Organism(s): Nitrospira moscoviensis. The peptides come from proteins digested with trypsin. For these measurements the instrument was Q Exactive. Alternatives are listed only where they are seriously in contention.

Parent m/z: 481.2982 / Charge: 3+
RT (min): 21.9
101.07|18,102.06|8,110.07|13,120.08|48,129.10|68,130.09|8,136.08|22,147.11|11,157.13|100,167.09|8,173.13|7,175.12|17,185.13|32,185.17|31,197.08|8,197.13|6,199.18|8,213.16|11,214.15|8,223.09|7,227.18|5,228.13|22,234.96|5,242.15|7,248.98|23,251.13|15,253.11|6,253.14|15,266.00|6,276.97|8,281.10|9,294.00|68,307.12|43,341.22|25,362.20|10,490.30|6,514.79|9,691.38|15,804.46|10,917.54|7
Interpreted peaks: y4 362.20, y5 490.30, y7 691.38, y8 804.46, y9 917.54, b2 185.13, y1-H2O 102.06, y10-NH3²⁺ 514.79, a2 157.13, internal LVQ 341.22, imm(Q) 101.07
ID: AILVQLLSNKKGGT (strong)
Chemical formula: C64H116N18O19 | Mass error: +4.4 ppm | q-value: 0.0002 | From protein: Ornithine carbamoyltransferase (argF, A0A0K2G776) | Location: 312-325 | Precursor neutral mass: 1440.873 Da | Residues whose order the peaks leave open: A1-I2, L3-Q5, S8-N9, K11-T14